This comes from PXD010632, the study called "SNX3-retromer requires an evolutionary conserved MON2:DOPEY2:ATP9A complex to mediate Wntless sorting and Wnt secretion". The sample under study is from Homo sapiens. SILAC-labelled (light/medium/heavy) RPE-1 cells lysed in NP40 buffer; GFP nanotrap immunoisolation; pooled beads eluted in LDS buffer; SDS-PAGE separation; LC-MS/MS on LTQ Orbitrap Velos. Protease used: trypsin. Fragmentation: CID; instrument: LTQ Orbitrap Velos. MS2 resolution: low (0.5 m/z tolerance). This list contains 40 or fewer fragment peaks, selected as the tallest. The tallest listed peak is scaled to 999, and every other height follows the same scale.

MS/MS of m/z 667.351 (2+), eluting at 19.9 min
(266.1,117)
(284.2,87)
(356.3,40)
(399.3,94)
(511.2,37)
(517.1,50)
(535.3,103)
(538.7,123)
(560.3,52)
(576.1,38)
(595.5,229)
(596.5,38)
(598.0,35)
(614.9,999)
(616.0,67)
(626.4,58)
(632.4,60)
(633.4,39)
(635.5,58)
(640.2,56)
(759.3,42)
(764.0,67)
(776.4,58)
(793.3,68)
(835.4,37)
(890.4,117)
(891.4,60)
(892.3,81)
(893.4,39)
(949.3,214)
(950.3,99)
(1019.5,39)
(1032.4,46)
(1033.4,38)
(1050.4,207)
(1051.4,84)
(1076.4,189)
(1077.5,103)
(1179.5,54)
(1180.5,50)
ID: GSIGENQIK[+8.0142]DEK[+8.0142] (confident)
Modified residues: a heavy SILAC label on K9 and a heavy SILAC label on K12; Formula: C42[13C]12H92N12[15N]4O22; Calculated monoisotopic mass: 1332.6856 Da; Matched intensity: 44%; Backbone bonds with an ion: 9 of 11; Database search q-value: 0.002; Source protein: Isoform 4 of Caldesmon (CALD1, Q05682-4); Position in protein: 201-212; Observed mass: 1332.687 Da; Order not fixed by the main ion series: G1-S2, Q7-I8
Fragment matches: 595.5 y10++; 1050.4 b10; 1076.4 y9; 538.7 y9++; 266.1 y2-H2O; 890.4 y7; 1077.5 y9 isotope; 535.3 y4; 399.3 y3; 284.2 y2; 1051.4 b10 isotope; 891.4 y7 isotope; 776.4 y6; 1179.5 b11; 1180.5 b11 isotope; 1032.4 b10-H2O; 759.3 y6-NH3; 1019.5 y8